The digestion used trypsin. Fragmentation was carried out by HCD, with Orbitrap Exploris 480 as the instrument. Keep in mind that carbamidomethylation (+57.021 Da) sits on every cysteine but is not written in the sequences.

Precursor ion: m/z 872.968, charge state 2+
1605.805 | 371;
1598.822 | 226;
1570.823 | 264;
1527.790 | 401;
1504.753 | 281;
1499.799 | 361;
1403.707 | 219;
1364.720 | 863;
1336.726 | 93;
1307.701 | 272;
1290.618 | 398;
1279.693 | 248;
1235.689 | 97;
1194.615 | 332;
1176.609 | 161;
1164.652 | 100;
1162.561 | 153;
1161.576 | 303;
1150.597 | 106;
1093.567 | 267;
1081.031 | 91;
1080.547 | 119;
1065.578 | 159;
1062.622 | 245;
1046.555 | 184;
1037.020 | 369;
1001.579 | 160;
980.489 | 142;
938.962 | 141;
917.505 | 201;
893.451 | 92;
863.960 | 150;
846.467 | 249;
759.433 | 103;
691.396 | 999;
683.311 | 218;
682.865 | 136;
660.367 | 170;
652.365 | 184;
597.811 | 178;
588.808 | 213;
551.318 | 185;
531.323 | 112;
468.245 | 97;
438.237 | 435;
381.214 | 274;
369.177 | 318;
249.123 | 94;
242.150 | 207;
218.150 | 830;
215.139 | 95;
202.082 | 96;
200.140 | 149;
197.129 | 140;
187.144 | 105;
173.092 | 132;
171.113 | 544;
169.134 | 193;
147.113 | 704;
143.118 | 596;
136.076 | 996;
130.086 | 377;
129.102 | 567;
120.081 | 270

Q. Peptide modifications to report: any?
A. Negative.

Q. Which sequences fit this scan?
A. FTDYRPLSITLGYAK [secure, 99%]

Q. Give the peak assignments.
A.
m/z 147.113: y1
m/z 218.150: y2
m/z 381.214: y3
m/z 438.237: y4
m/z 551.318: y5
m/z 652.365: y6
m/z 1062.622: y10
m/z 691.396: y12++
m/z 249.123: b2
m/z 683.311: b5
m/z 893.451: b7
m/z 980.489: b8
m/z 1093.567: b9
m/z 1194.615: b10
m/z 597.811: b10++
m/z 1307.701: b11
m/z 1364.720: b12
m/z 682.865: b12++
m/z 1527.790: b13
m/z 1598.822: b14
m/z 129.102: y1-H2O
m/z 130.086: y1-NH3
m/z 200.140: y2-H2O
m/z 1176.609: b10-H2O
m/z 588.808: b10-H2O++
m/z 1065.578: a9
m/z 1336.726: a12
m/z 1499.799: a13
m/z 1570.823: a14
m/z 863.960: prec-H2O++
m/z 143.118: internal-LG-CO
m/z 171.113: internal-LG
m/z 187.144: internal-IT-CO
m/z 197.129: internal-IT-H2O
m/z 215.139: internal-IT
m/z 120.081: F immonium
m/z 136.076: Y immonium

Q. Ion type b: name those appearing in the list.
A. b2, b5, b7, b8, b9, b10, b11, b12, b13 and b14.